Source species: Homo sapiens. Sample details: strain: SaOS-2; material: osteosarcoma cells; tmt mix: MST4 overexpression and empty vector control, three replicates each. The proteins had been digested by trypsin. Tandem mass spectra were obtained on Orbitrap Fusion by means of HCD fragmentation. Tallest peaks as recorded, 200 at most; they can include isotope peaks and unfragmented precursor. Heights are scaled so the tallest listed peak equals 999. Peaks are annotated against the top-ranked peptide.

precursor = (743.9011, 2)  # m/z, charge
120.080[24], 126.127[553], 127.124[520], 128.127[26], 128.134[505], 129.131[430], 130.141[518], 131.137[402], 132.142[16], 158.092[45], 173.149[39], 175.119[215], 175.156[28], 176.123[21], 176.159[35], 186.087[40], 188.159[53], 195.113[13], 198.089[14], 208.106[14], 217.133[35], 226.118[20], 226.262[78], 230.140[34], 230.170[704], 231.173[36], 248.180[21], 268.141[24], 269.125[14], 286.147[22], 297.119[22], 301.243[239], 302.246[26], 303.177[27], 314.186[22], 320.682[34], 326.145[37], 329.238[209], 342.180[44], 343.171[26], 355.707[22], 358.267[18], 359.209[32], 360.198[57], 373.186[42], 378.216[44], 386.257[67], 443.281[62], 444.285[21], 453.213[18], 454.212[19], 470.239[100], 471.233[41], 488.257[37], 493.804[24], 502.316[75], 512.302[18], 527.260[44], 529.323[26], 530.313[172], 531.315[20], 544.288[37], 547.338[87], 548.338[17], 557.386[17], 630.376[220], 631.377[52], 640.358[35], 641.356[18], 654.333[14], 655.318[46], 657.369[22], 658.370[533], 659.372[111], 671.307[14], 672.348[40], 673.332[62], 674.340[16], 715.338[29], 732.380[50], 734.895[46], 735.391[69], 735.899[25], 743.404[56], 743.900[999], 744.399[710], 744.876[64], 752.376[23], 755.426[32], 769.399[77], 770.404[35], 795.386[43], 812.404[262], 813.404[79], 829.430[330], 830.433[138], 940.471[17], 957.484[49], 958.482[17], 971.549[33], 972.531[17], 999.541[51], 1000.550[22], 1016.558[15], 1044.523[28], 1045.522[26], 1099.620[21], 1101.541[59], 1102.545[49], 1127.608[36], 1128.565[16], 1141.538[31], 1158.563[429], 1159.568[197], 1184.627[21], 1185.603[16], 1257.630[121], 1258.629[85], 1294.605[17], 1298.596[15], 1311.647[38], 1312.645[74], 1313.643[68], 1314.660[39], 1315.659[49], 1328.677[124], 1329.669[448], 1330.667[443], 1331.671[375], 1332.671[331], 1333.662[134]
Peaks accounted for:
175.12 y_1
303.18 y_2
360.20 y_3
488.26 y_4
732.38 y_6
829.43 y_7
957.48 y_8
1044.52 y_9
1101.54 y_10
1158.56 y_11
329.24 b_1
386.26 b_2
443.28 b_3
530.31 b_4
658.37 b_5
755.43 b_6
999.54 b_8
1127.61 b_9
1184.63 b_10
158.09 y_1-17
286.15 y_2-17
343.17 y_3-17
471.23 y_4-17
812.40 y_7-17
940.47 y_8-17
1141.54 y_11-17
512.30 b_4-18
640.36 b_5-18
301.24 a_1
358.27 a_2
502.32 a_4
630.38 a_5
971.55 a_8
734.90 precursor-18^2+
735.39 precursor-17^2+
743.90 precursor^2+
186.09 internal-QG
195.11 internal-PP
226.12 internal-QP
342.18 internal-PPF
373.19 internal-PFQ
470.24 internal-QPPF
527.26 internal-PPFQG
655.32 internal-PPFQGQ
120.08 F immonium
230.17 cleaved tag
126.13 tag reporter
127.12 tag reporter
128.13 tag reporter
128.13 tag reporter
129.13 tag reporter
130.14 tag reporter
131.14 tag reporter
132.14 tag reporter isotope
176.12 y_1 isotope
231.17 cleaved tag isotope
302.25 a_1 isotope
444.29 b_3 isotope
531.32 b_4 isotope
631.38 a_5 isotope
641.36 b_5-18 isotope
659.37 b_5 isotope
735.90 precursor-17^2+ isotope
744.40 precursor^2+ isotope
813.40 y_7-17 isotope
830.43 y_7 isotope
958.48 y_8 isotope
1000.55 b_8 isotope
1045.52 y_9 isotope
1102.55 y_10 isotope
1159.57 y_11 isotope
Peptide call: (tmt)-VGGSQPPFQGQR - 99%
Bonds covered: 10 of 11 | Protein's organism: Homo sapiens | Precursor neutral mass: 1485.788 Da | Stretches of unproven order: P7-F8